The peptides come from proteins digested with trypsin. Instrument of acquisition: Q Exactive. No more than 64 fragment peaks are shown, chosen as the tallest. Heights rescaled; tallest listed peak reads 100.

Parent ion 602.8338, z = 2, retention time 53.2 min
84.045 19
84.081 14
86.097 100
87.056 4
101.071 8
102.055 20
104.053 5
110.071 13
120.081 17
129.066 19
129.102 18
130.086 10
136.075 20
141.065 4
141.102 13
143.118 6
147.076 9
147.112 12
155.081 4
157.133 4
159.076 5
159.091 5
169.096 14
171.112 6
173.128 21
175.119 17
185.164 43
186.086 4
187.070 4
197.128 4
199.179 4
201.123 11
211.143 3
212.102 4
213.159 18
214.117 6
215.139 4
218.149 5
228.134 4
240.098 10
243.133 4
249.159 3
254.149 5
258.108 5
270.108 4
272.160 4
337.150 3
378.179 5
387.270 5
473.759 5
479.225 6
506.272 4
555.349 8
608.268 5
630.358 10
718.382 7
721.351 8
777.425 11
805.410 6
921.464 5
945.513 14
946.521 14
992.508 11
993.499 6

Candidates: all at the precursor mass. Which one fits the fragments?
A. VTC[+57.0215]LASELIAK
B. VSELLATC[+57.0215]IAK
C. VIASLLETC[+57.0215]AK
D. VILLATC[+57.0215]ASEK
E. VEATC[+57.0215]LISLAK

Candidate C: VIASLLETC[+57.0215]AK. How many b and y ions match? 3 for A, 2 for B, 9 for C, 3 for D and 2 for E.

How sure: 0.99
Assigned peaks: immonium E-H2O = 84.045 | immonium K-NH3 = 84.081 | immonium L/I = 86.097 | immonium E = 102.055 | y1-H2O = 129.102 | y1-NH3 = 130.086 | y1 = 147.112 | a2 = 185.164 | y2-NH3 = 201.123 | b2 = 213.159 | y2 = 218.149 | int(IAS-H2O) = 254.149 | int(IAS) = 272.160 | y3 = 378.179 | y4 = 479.225 | y5 = 608.268 | y6 = 721.351 | y8 = 921.464 | y9 = 992.508